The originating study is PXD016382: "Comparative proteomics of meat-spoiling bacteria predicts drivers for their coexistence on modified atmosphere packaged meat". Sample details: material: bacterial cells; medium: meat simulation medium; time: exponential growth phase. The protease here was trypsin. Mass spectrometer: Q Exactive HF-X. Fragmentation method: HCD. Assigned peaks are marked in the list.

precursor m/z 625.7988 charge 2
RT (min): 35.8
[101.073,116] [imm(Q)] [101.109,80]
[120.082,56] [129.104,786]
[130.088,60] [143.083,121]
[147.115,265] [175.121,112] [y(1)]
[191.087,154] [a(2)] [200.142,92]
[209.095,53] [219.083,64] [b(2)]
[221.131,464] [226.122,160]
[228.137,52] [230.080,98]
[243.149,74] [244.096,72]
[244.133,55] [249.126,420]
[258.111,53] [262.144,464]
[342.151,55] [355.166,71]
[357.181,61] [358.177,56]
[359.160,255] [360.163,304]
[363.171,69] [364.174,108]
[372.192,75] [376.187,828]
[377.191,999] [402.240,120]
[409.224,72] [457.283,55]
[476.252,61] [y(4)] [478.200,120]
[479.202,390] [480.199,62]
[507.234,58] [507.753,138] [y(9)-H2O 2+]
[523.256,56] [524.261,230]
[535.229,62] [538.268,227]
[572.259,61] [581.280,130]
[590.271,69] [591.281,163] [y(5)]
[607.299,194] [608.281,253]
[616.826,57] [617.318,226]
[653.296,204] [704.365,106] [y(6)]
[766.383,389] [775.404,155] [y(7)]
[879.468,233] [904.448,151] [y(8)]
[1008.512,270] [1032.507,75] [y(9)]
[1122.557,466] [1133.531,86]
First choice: SMQEAIDETAR, probability 0.90
PTMs: none
Theoretical neutral mass: 1249.5609 Da
Precursor error: +17.7 ppm
Cleavages seen: 7 of 10
Measured neutral mass: 1249.583 Da
Order not fixed by the main ion series: S1-M2, E8-A10